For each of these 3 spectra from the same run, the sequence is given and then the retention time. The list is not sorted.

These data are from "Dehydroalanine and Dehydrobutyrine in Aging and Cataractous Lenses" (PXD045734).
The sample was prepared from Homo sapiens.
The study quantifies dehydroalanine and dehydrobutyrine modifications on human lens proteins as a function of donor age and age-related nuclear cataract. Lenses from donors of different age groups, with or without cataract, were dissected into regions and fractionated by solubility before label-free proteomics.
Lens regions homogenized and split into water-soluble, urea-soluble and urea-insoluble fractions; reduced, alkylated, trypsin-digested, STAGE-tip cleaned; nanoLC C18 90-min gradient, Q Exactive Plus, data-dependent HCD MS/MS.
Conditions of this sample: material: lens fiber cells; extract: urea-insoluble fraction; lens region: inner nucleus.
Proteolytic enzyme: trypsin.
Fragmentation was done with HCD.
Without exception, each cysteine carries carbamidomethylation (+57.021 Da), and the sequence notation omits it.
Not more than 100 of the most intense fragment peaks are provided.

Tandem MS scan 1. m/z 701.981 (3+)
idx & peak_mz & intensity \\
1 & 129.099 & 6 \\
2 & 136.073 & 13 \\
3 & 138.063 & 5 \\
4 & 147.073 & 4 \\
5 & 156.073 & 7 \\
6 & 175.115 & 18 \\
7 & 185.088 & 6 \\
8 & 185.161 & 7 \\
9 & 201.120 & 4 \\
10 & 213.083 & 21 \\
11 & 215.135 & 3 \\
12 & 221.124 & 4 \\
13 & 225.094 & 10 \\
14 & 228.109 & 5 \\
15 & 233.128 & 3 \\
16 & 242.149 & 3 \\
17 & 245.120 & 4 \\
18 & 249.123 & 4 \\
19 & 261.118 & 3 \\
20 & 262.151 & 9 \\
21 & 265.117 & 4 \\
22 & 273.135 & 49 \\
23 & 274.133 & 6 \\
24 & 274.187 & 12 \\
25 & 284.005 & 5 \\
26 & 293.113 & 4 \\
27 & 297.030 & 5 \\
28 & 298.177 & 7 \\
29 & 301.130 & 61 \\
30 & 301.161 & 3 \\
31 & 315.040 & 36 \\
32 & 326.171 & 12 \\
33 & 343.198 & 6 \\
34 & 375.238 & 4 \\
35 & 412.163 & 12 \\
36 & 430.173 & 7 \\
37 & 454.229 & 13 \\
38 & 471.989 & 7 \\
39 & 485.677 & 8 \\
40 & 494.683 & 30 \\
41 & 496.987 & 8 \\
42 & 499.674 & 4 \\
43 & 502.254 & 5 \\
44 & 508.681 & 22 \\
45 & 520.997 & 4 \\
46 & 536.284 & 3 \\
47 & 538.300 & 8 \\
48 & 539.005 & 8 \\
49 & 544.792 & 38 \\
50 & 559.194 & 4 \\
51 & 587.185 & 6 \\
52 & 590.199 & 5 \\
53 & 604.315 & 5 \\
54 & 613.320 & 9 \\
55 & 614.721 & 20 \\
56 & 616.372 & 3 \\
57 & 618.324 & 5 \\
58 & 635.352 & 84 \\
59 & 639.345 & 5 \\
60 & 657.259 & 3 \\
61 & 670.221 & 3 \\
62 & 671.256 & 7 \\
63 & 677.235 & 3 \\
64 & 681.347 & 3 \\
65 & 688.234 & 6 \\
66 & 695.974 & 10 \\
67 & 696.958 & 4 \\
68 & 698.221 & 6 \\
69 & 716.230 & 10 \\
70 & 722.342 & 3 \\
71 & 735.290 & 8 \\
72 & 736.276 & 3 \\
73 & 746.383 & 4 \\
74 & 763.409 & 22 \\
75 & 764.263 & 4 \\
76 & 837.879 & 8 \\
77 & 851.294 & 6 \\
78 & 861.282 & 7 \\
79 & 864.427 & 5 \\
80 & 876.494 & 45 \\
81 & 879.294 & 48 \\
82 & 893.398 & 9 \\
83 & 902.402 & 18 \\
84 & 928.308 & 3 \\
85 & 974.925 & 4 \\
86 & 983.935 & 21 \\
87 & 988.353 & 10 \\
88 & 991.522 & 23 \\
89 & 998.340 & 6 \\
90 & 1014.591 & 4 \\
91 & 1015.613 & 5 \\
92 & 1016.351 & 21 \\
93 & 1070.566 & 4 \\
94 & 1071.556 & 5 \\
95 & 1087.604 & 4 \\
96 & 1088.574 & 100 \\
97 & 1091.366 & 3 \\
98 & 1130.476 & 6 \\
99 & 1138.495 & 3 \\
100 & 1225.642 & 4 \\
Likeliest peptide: HYECSSDHPN(+0.98)LQPYLSR - near certain
Annotation:
262.15 y2
375.24 y3
538.30 y4
635.35 y5
763.41 y6
876.49 y7
991.52 y8
1088.57 y9
544.79 y9++
1225.64 y10
613.32 y10++
837.88 y14++
902.40 y15++
983.94 y16++
301.13 b2
430.17 b3
590.20 b4
677.24 b5
764.26 b6
879.29 b7
1016.35 b8
508.68 b8++
614.72 b10++
671.26 b11++
735.29 b12++
618.32 y5-NH3
746.38 y6-NH3
1070.57 y9-H2O
1071.56 y9-NH3
604.32 y10-H2O++
893.40 y15-H2O++
974.93 y16-H2O++
412.16 b3-H2O
861.28 b7-H2O
998.34 b8-H2O
499.67 b8-H2O++
273.14 a2
736.28 a6
851.29 a7
988.35 a8
695.97 parent-H2O+++
242.15 LQ internal
265.12 YE-CO internal
293.11 YE internal
326.17 PN(+0.98)L internal
454.23 PN(+0.98)LQ internal
Recorded at 38.1 min

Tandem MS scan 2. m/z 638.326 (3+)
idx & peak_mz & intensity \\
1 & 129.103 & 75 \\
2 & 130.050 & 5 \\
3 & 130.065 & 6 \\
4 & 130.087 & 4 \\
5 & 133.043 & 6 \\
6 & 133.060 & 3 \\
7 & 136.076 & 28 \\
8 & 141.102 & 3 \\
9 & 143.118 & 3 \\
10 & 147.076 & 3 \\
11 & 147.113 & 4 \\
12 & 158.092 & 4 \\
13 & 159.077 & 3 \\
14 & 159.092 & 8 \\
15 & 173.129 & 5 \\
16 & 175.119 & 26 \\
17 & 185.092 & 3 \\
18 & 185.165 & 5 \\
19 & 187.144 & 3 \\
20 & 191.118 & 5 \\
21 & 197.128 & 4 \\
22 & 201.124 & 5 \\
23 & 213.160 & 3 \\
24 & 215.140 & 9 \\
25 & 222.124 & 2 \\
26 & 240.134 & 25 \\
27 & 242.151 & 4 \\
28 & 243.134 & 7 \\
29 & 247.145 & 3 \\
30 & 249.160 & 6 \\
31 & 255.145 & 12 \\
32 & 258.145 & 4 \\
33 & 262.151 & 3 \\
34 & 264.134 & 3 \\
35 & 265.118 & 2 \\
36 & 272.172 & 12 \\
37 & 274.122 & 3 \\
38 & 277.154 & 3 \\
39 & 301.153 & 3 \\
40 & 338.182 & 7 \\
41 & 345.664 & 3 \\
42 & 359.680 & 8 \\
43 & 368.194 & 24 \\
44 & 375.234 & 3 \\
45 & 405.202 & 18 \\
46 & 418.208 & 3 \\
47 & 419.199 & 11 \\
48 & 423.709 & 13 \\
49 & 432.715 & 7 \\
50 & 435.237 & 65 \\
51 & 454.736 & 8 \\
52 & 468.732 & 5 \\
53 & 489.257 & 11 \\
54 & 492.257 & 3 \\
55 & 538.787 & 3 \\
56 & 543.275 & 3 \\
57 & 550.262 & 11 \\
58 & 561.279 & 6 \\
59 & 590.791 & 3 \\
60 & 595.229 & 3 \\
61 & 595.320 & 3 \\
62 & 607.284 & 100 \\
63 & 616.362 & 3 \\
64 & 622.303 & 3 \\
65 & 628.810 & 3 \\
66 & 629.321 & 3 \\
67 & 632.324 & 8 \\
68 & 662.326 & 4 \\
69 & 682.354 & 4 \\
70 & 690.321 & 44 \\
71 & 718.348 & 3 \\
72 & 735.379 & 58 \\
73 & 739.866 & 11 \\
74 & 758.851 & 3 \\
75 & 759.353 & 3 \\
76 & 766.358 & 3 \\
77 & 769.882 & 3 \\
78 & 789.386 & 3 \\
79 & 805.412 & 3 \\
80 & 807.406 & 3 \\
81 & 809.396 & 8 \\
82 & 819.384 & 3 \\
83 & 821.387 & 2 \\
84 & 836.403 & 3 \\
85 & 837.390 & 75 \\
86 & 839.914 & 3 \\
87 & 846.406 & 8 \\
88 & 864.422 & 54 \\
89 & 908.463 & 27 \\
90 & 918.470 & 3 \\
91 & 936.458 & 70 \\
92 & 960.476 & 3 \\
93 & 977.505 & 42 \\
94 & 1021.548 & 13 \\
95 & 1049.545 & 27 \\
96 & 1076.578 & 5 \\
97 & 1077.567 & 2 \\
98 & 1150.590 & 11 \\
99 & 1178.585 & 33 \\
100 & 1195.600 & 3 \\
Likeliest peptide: AFRGEQ(+0.98)FVLEKGDYPR - near certain
Annotation:
175.12 y1
272.17 y2
435.24 y3
550.26 y4
607.28 y5
735.38 y6
368.19 y6++
864.42 y7
432.72 y7++
977.51 y8
489.26 y8++
1076.58 y9
538.79 y9++
769.88 y13++
561.28 b5
690.32 b6
345.66 b6++
837.39 b7
419.20 b7++
936.46 b8
468.73 b8++
1049.55 b9
1178.59 b10
682.35 b12++
739.87 b13++
158.09 y1-NH3
255.15 y2-NH3
418.21 y3-NH3
718.35 y6-NH3
359.68 y6-NH3++
846.41 y7-H2O
423.71 y7-H2O++
960.48 y8-NH3
819.38 b7-H2O
191.12 a2
662.33 a6
809.40 a7
908.46 a8
1021.55 a9
1150.59 a10
632.32 parent-H2O+++
185.17 VL-CO internal
213.16 VL internal
215.14 LE-CO internal
240.13 EK-H2O internal
243.13 LE internal
247.15 FV internal
258.15 EK internal
301.15 KGD internal
136.08 Imm-Y
Recorded at 42.5 min

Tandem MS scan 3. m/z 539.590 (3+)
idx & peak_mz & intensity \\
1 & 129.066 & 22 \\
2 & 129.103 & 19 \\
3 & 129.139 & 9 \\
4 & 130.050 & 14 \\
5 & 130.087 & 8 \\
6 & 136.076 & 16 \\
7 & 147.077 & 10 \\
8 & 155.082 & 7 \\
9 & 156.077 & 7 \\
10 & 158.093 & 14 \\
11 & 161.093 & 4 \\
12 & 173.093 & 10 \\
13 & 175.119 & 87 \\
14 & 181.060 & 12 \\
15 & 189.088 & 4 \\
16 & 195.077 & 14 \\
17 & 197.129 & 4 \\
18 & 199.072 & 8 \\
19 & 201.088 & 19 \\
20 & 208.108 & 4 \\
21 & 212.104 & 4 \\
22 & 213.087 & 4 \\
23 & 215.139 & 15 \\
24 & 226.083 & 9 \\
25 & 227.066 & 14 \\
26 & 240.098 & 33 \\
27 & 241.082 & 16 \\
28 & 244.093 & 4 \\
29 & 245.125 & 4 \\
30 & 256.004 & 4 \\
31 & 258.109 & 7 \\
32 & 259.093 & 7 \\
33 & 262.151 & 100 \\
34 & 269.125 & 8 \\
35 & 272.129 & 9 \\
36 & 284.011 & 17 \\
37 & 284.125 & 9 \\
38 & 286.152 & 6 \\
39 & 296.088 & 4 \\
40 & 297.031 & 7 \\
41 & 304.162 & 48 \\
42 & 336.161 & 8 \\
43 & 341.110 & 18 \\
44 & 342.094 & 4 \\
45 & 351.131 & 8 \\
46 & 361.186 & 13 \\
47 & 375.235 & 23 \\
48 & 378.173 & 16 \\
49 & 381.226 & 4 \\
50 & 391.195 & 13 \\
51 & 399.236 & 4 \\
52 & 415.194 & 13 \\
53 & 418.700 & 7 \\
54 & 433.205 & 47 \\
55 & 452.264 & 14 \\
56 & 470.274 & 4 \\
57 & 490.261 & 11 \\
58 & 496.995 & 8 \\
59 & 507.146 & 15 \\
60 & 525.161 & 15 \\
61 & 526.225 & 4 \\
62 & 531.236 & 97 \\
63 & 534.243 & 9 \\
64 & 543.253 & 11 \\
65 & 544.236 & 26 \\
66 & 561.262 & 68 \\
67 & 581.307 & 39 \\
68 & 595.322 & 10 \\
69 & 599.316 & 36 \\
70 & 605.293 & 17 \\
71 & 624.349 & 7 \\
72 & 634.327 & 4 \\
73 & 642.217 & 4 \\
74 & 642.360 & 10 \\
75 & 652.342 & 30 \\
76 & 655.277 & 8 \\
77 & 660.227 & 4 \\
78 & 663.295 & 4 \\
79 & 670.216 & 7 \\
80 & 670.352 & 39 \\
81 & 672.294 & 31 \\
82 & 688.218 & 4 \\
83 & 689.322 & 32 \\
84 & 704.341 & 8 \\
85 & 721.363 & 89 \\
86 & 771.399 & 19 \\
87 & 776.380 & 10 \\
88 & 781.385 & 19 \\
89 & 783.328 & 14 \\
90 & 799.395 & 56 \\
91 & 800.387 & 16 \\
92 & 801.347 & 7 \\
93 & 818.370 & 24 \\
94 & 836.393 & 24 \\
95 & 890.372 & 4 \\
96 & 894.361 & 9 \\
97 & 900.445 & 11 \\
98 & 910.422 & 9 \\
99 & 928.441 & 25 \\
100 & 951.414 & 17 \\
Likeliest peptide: EIRAEAEQ(+0.98)QQQ(+0.98)ER - near certain
Annotation:
175.12 y1
304.16 y2
433.21 y3
561.26 y4
689.32 y5
818.37 y6
399.24 b3
470.27 b4
599.32 b5
670.35 b6
799.40 b7
928.44 b8
158.09 y1-NH3
286.15 y2-H2O
415.19 y3-H2O
543.25 y4-H2O
544.24 y4-NH3
272.13 y4-H2O++
672.29 y5-NH3
336.16 y5-H2O++
801.35 y6-NH3
381.23 b3-H2O
452.26 b4-H2O
581.31 b5-H2O
652.34 b6-H2O
781.39 b7-H2O
391.20 b7-H2O++
910.42 b8-H2O
215.14 a2
642.36 a6
771.40 a7
900.45 a8
173.09 AE-CO internal
201.09 AE internal
241.08 EQ(+0.98)-H2O internal
258.11 Q(+0.98)Q internal
259.09 EQ(+0.98) internal
Recorded at 24.8 min